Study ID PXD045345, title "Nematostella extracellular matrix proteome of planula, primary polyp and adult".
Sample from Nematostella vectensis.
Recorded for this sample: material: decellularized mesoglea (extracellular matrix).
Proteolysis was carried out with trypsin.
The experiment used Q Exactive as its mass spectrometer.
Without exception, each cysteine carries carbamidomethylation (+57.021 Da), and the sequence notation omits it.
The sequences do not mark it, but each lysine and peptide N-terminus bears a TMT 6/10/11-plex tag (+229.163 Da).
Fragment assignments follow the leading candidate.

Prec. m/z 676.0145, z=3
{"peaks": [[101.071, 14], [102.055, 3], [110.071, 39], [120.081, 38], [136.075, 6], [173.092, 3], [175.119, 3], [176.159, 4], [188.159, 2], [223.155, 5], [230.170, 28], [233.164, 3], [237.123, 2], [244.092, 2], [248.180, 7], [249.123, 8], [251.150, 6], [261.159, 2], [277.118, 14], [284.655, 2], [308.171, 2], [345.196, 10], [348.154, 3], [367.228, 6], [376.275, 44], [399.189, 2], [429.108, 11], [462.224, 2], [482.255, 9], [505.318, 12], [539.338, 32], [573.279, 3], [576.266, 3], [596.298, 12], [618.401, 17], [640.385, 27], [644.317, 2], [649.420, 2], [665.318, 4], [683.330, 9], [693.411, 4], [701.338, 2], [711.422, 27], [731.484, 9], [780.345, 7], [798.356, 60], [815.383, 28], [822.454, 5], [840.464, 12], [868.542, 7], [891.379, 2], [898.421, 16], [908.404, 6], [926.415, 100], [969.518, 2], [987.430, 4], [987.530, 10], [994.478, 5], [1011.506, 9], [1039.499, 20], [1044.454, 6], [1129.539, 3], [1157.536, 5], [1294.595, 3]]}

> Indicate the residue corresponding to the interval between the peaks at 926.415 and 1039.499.
A gap of 113.084 fits leucine or isoleucine (L/I), residue mass 113.084.

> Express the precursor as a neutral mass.
Neutral mass: 2025.022 Da; formula: (m/z − 1.00728) × 3.

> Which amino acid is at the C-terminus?
Lysine (K)

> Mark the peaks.
mz,ion
926.42,b6
798.36,b5
376.28,y1
110.07,immonium H
120.08,immonium F
539.34,y2
230.17,whole tag
640.39,y3
711.42,y4
1039.50,b7
898.42,a6
277.12,FE internal
101.07,immonium Q
840.46,y5
596.30,b3
987.53,y6
683.33,b4
482.26,b2
1011.51,a7
249.12,FE-CO internal
780.35,b5-H2O
367.23,b1
908.40,b6-H2O
136.08,immonium Y
822.45,y5-H2O
665.32,b4-H2O
693.41,y4-H2O
173.09,AT internal
233.16,IF-CO internal
102.06,immonium E
348.15,FEA internal
244.09,DQ internal
969.52,y6-H2O
261.16,IF internal

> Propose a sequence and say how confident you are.
HDNSDQIFEATYK
Confidence in the match: 99%
Runners-up: n/a

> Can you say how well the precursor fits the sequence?
With a calculated m/z of 676.0142, the error comes to +0.4 ppm.